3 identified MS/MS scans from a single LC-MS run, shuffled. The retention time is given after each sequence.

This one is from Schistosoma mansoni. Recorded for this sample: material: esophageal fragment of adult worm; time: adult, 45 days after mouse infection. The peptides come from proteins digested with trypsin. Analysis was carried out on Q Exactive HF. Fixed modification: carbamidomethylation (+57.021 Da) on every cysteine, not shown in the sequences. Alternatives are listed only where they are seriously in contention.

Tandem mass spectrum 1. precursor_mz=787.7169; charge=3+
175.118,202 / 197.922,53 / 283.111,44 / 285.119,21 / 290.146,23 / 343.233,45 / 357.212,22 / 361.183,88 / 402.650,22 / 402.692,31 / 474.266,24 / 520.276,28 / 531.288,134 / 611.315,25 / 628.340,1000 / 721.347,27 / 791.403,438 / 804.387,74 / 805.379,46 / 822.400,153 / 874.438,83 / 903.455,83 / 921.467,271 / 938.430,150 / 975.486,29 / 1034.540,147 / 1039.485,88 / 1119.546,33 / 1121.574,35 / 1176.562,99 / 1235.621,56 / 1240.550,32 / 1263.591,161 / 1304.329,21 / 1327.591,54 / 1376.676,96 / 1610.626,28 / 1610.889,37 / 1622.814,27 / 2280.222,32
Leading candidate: KDLYSNTVLSGGSTM(ox)YPGIADR
Confidence: 99%
Fragment matches:
175.118,202 <y(1)> / 197.922,53 <none> / 283.111,44 <none> / 285.119,21 <none> / 290.146,23 <y(2)> / 343.233,45 <none> / 357.212,22 <b(3)> / 361.183,88 <y(3)> / 402.650,22 <none> / 402.692,31 <b(7)-H2O 2+> / 474.266,24 <y(4)> / 520.276,28 <b(4)> / 531.288,134 <y(5)> / 611.315,25 <y(6)-NH3> / 628.340,1000 <y(6)> / 721.347,27 <b(6)> / 791.403,438 <y(7)> / 804.387,74 <b(7)-H2O> / 805.379,46 <b(7)-NH3> / 822.400,153 <b(7)> / 874.438,83 <y(8)-CH4SO> / 903.455,83 <b(8)-H2O> / 921.467,271 <b(8)> / 938.430,150 <y(8)> / 975.486,29 <y(9)-CH4SO> / 1034.540,147 <b(9)> / 1039.485,88 <y(9)> / 1119.546,33 <y(11)-CH4SO> / 1121.574,35 <b(10)> / 1176.562,99 <y(12)-CH4SO> / 1235.621,56 <b(12)> / 1240.550,32 <y(12)> / 1263.591,161 <y(13)-CH4SO> / 1304.329,21 <none> / 1327.591,54 <y(13)> / 1376.676,96 <y(14)-CH4SO> / 1610.626,28 <none> / 1610.889,37 <none> / 1622.814,27 <none> / 2280.222,32 <none>
Eluted at 52.5 min

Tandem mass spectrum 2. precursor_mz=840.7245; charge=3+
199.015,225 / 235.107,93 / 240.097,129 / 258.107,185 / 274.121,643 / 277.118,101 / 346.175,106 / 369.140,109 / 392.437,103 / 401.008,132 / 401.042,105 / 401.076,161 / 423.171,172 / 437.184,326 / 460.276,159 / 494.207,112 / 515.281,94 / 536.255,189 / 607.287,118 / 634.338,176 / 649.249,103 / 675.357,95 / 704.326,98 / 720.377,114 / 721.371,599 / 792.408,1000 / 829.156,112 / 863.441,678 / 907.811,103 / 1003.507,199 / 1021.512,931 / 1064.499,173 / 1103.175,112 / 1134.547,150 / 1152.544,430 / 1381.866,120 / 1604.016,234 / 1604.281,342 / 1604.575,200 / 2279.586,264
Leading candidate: LCYVALDFEQEMGTAASSSALEK
Confidence: 99%
Fragment matches:
199.015,225 <none> / 235.107,93 <none> / 240.097,129 <int. EQ-H2O> / 258.107,185 <int. EQ> / 274.121,643 <b(2)> / 277.118,101 <int. FE> / 346.175,106 <none> / 369.140,109 <none> / 392.437,103 <none> / 401.008,132 <none> / 401.042,105 <none> / 401.076,161 <none> / 423.171,172 <int. CYV> / 437.184,326 <b(3)> / 460.276,159 <y(4)> / 494.207,112 <int. CYVA> / 515.281,94 <none> / 536.255,189 <b(4)> / 607.287,118 <b(5)> / 634.338,176 <y(6)> / 649.249,103 <none> / 675.357,95 <none> / 704.326,98 <none> / 720.377,114 <b(6)> / 721.371,599 <y(7)> / 792.408,1000 <y(8)> / 829.156,112 <none> / 863.441,678 <y(9)> / 907.811,103 <none> / 1003.507,199 <y(11)-H2O> / 1021.512,931 <y(11)> / 1064.499,173 <none> / 1103.175,112 <none> / 1134.547,150 <y(12)-H2O> / 1152.544,430 <y(12)> / 1381.866,120 <none> / 1604.016,234 <none> / 1604.281,342 <none> / 1604.575,200 <none> / 2279.586,264 <none>
Eluted at 73.4 min

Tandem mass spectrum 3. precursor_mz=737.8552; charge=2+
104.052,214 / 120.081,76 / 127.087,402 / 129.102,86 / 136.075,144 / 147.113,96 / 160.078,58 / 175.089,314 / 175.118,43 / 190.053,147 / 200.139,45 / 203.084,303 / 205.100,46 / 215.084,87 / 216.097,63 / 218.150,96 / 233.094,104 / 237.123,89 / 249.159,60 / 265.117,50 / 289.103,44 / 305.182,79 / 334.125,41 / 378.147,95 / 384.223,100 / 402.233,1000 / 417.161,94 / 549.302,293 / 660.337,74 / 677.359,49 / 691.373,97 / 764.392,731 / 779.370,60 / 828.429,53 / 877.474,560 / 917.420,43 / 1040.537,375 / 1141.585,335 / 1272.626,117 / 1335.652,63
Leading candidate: AMMTYLSQFPSAK
Confidence: 99%
Fragment matches:
104.052,214 <Imm-M> / 120.081,76 <Imm-F> / 127.087,402 <none> / 129.102,86 <y(1)-H2O> / 136.075,144 <Imm-Y> / 147.113,96 <y(1)> / 160.078,58 <none> / 175.089,314 <a(2)> / 175.118,43 <none> / 190.053,147 <none> / 200.139,45 <y(2)-H2O> / 203.084,303 <b(2)> / 205.100,46 <int. MT-CO> / 215.084,87 <int. MT-H2O> / 216.097,63 <int. SQ> / 218.150,96 <y(2)> / 233.094,104 <int. MT> / 237.123,89 <int. TY-CO> / 249.159,60 <none> / 265.117,50 <int. TY> / 289.103,44 <none> / 305.182,79 <y(3)> / 334.125,41 <b(3)> / 378.147,95 <none> / 384.223,100 <y(4)-H2O> / 402.233,1000 <y(4)> / 417.161,94 <b(4)-H2O> / 549.302,293 <y(5)> / 660.337,74 <y(6)-NH3> / 677.359,49 <y(6)> / 691.373,97 <none> / 764.392,731 <y(7)> / 779.370,60 <none> / 828.429,53 <none> / 877.474,560 <y(8)> / 917.420,43 <none> / 1040.537,375 <y(9)> / 1141.585,335 <y(10)> / 1272.626,117 <y(11)> / 1335.652,63 <none>
Eluted at 59.0 min